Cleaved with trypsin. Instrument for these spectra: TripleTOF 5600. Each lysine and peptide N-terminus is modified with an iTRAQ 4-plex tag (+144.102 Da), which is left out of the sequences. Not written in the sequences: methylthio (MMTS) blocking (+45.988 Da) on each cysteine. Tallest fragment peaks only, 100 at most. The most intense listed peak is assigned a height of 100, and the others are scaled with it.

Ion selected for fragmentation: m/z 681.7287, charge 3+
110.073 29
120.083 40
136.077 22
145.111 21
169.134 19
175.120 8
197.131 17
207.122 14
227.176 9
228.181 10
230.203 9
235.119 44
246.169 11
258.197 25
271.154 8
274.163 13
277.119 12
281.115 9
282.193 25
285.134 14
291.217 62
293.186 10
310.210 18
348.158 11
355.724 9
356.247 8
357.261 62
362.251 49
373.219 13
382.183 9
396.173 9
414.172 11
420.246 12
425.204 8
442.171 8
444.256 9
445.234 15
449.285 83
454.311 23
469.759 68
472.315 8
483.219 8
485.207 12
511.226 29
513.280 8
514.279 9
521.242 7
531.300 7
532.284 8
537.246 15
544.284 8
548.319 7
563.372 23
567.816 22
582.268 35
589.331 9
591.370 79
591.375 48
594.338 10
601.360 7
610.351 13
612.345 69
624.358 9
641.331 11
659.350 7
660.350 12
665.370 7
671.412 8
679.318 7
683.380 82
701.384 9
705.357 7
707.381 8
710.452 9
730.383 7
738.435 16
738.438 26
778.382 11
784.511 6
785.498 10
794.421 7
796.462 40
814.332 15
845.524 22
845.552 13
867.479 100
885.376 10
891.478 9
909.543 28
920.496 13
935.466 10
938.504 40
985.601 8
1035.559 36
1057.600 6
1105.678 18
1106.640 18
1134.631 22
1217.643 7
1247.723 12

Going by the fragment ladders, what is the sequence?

The neutral mass calculated from the precursor m/z 681.7287 and charge 3+ is 2042.164 Da.

y ions read from the C-terminal end; the starting point is water plus a proton (19.018):
y1 291.217: +272.199 = K(+144.10)
y2 362.251: +71.034 = A
y3 449.285: +87.034 = S
y4 612.345: +163.060 = Y
y5 683.380: +71.035 = A
y6 796.462: +113.082 = L/I
y7 909.543: +113.081 = L/I
y9 1105.678: +196.135 = a gap that could be P + V
How far from the last y ion to MH+? 937.49 = an unresolved gap

The b series is read from the N-terminus and starts from a proton (1.007):
b1 258.197: +257.190 = L/I with the terminal +144.10
b2 357.261: +99.064 = V
b3 454.311: +97.050 = P
b4 591.375: +137.064 = H
b5 738.438: +147.063 = F
b6 867.479: +129.041 = E
b7 938.504: +71.025 = A
b8 1035.559: +97.055 = P
b9 1134.631: +99.072 = V
b10 1247.723: +113.092 = L/I

Calculated mass 2042.181 Da; matched peptide LVPHFEAPVLLAYSAK. The ladders do not distinguish L from I.

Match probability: 99%
Interpreted peaks: immonium H at 110.073 | immonium F at 120.083 | immonium Y at 136.077 | int. PH-CO at 207.122 | int. LL at 227.176 | a1 at 230.203 | int. PH at 235.119 | b1 at 258.197 | int. FE at 277.119 | int. HF at 285.134 | y1 at 291.217 | int. PVL at 310.210 | b2 at 357.261 | y2 at 362.251 | int. PHF at 382.183 | int. HFE at 414.172 | y3 at 449.285 | b3 at 454.311 | b7++ at 469.759 | int. PHFE at 511.226 | a4 at 563.372 | b9++ at 567.816 | int. PHFEA at 582.268 | b4 at 591.375 | y4-H2O at 594.338 | y4 at 612.345 | b10++ at 624.358 | y5-H2O at 665.370 | int. PHFEAP at 679.318 | y5 at 683.380 | b5 at 738.438 | y6 at 796.462 | b6 at 867.479 | y7 at 909.543 | b7-H2O at 920.496 | b7 at 938.504 | b8 at 1035.559 | y9 at 1105.678 | a9 at 1106.640 | b9 at 1134.631 | b10 at 1247.723